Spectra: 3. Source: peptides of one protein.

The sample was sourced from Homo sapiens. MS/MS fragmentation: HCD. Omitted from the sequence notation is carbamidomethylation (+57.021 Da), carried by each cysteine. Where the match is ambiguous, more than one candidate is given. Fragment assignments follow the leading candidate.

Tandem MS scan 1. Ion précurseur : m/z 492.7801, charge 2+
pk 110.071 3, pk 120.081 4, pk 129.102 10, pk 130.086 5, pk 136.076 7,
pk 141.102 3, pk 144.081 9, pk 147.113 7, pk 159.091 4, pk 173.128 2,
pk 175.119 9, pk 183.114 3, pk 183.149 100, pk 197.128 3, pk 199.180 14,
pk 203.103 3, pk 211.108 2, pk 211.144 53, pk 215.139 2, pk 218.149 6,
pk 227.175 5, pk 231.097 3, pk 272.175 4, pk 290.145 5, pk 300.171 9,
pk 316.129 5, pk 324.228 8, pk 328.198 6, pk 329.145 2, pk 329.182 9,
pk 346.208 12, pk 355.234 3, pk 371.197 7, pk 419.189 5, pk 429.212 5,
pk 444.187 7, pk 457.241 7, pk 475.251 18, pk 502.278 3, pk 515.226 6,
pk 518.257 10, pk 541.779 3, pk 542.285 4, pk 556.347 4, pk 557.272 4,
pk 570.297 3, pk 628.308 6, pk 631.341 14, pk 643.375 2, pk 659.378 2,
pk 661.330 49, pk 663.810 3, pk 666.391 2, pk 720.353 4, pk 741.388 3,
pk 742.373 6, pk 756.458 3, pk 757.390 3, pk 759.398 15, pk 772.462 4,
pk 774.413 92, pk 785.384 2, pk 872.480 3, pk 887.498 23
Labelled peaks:
ion	m/z
y1-H2O	129.10
y1-NH3	130.09
y1	147.11
immonium W	159.09
a2	183.15
internal-II-CO	199.18
b2	211.14
y2	218.15
internal-II	227.18
internal-IW-CO	272.18
internal-IW	300.17
internal-WE	316.13
b3	324.23
y3-H2O	328.20
internal-EQA	329.15
y3-NH3	329.18
y3	346.21
internal-IWE	429.21
internal-WEQ	444.19
y4-H2O	457.24
y4	475.25
internal-WEQA	515.23
internal-IWEQ	557.27
y5	661.33
y6-NH3	757.39
y6	774.41
y7	887.50
First choice: PIIWEQAK (secure, 99%)

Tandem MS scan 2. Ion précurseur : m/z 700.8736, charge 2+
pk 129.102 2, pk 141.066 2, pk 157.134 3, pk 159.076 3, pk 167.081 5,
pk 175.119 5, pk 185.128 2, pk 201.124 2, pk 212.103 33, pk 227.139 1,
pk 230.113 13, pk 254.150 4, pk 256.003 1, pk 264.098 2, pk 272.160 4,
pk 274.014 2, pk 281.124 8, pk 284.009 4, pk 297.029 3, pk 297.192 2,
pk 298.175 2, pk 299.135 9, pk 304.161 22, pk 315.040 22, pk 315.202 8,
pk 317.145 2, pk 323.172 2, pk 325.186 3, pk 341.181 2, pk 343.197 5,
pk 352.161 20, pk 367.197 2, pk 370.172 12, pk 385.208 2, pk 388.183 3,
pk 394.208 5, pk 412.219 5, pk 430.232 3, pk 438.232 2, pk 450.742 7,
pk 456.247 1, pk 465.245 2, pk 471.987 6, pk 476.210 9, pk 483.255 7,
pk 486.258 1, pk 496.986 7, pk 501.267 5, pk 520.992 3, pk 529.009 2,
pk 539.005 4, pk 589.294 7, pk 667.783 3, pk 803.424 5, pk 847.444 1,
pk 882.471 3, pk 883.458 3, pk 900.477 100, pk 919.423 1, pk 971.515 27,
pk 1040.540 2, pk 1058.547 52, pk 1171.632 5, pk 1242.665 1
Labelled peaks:
ion	m/z
b2-H2O	141.07
internal-AL-CO	157.13
b2	159.08
y1	175.12
internal-AL	185.13
internal-LS	201.12
b3-H2O	212.10
b3	230.11
internal-SAL-H2O	254.15
internal-SAL	272.16
y2	304.16
a4	315.20
b4-H2O	325.19
b4	343.20
b5-H2O	412.22
b5	430.23
y8^2	450.74
y4	476.21
b6-H2O	483.26
y9^2	486.26
b6	501.27
y5	589.29
y7	803.42
y8-H2O	882.47
y8-NH3	883.46
y8	900.48
y9	971.52
y10-H2O	1040.54
y10	1058.55
y11	1171.63
y12	1242.67
First choice: ASALSAPTLLGDER (secure, 99%)

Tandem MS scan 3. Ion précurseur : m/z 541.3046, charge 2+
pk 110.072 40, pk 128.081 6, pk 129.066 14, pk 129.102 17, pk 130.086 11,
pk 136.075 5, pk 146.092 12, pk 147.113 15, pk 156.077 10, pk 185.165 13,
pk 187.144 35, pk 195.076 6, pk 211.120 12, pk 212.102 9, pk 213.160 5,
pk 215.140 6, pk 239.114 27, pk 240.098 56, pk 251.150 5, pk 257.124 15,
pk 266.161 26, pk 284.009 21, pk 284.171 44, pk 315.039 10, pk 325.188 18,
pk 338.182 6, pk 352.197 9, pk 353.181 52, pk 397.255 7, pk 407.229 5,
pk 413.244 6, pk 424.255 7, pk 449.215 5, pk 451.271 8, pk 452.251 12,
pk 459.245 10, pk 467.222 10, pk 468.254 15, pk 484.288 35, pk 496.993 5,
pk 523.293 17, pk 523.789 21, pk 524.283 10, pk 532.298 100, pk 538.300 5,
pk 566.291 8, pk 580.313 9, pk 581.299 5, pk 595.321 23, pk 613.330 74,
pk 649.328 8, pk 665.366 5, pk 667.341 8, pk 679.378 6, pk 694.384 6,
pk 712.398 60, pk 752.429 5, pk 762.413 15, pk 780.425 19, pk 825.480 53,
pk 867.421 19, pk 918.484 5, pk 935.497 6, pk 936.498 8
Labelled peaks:
ion	m/z
immonium H	110.07
y1-H2O	129.10
y1-NH3	130.09
y1	147.11
internal-LV-CO	185.17
internal-LV	213.16
b2-H2O	239.11
b2-NH3	240.10
internal-LH	251.15
b2	257.12
y2-H2O	266.16
y2	284.17
internal-SLH	338.18
b3-H2O	352.20
b3-NH3	353.18
y3	397.26
y7^2	413.24
b4-H2O	451.27
b4-NH3	452.25
b8-H2O^2	459.25
internal-ESLH	467.22
b8^2	468.25
y4	484.29
p-H2O^2	532.30
b5-H2O	580.31
y5-H2O	595.32
y5	613.33
b6-H2O	667.34
y6-H2O	694.38
y6	712.40
b7-H2O	780.43
y7	825.48
b8	935.50
First choice: QQLVESLHK (secure, 99%)

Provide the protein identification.
Nucleoporin p54 (NUP54, Q7Z3B4).

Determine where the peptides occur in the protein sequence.
ASALSAPTLLGDER (121-134), QQLVESLHK (207-215), PIIWEQAK (306-313).

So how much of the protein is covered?
They cover 6% of the protein, 31 of its 507 residues.